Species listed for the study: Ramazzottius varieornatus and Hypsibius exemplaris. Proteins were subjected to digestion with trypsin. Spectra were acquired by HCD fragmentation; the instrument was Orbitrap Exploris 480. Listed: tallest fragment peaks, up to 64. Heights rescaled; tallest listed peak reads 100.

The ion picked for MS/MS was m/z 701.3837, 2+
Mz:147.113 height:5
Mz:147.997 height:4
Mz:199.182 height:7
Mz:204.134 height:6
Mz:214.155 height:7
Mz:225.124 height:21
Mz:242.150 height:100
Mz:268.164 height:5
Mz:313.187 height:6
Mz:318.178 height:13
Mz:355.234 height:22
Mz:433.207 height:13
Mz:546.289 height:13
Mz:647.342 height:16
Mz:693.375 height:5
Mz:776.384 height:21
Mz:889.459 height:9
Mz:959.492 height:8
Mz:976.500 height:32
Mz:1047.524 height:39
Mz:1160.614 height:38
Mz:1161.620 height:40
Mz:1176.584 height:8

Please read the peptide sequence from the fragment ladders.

Precursor (2+) at m/z 701.3837: neutral mass 1400.753 Da.

The y ions, taken from the C-terminus, build up from water plus a proton (19.018):
y1 147.113: +128.095 = K
y2 204.134: +57.021 = G
y3 318.178: +114.044 = N
y4 433.207: +115.029 = D
y5 546.289: +113.082 = L/I
y6 647.342: +101.053 = T
y7 776.384: +129.042 = E
y8 889.459: +113.075 = L/I
y9 976.500: +87.041 = S
y10 1047.524: +71.024 = A
y11 1160.614: +113.090 = L/I
Interval from the last y ion to the full peptide (MH+): 241.15 = maybe L/I + Q; order not shown

The b ions, taken from the N-terminus, build up from a proton (1.007):
b2 242.150: +241.143 = maybe L/I + Q; order not shown
b3 355.234: +113.084 = L/I

These steps get as far as [241.143]LASLETLDNGK, leaving the gaps open. Mass does not tell L from I, so L stands for either.

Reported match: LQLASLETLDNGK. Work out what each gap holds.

The gap of 241.143 is LQ, calculated 241.143.
The peptide's calculated mass is 1400.751 Da.

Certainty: 0.99
Fragment annotation:
  242.150 b(2)
  1161.620 y(11) isotope
  1047.524 y(10)
  1160.614 y(11)
  976.500 y(9)
  355.234 b(3)
  225.124 b(2)-NH3
  776.384 y(7)
  647.342 y(6)
  433.207 y(4)
  546.289 y(5)
  318.178 y(3)
  889.459 y(8)
  214.155 a(2)
  204.134 y(2)
  313.187 int(QLA)
  147.113 y(1)